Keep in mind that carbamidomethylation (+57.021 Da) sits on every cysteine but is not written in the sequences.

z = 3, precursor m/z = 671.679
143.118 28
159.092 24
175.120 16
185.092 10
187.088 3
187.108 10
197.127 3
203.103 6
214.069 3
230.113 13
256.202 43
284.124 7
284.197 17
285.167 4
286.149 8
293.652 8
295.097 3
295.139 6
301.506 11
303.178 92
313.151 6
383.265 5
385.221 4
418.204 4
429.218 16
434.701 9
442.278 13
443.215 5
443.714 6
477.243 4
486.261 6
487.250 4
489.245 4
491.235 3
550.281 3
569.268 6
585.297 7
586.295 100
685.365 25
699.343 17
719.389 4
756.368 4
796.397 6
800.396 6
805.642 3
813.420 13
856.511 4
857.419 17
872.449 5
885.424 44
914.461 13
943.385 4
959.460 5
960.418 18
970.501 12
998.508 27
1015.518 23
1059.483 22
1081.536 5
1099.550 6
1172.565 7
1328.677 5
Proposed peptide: LDRAENWITTQVPADQR - firm, 99%
Modifications: none | Share of listed intensity explained: 64% | Cleavages seen: 13 of 16 | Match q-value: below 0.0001 | Precursor neutral mass: 2012.015 Da | Order taken from the database: L1-R3, A4-E5
Peak labels: 159.092: imm W; 175.120: y1; 185.092: internal TT-H2O; 197.127: internal VP; 203.103: internal TT; 230.113: internal TQ; 284.124: internal PAD; 285.167: y2-H2O; 286.149: y2-NH3; 293.652: y5(2+); 303.178: y2; 385.221: b3; 418.204: y3; 434.701: b7-NH3(2+); 443.215: b7(2+); 443.714: b7(2+) M+1; 489.245: y4; 550.281: b9(2+); 569.268: y5-NH3; 585.297: b5; 586.295: y5; 685.365: y6; 699.343: b6; 796.397: y7-NH3; 813.420: y7; 885.424: b7; 914.461: y8; 998.508: b8; 1015.518: y9; 1081.536: b9-H2O; 1099.550: b9

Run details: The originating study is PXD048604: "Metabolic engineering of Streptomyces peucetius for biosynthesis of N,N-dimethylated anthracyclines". This one is from Streptomyces peucetius subsp. caesius. Peptides were generated by digestion with trypsin. Peptides were fragmented with HCD and the spectra were recorded on Q Exactive HF.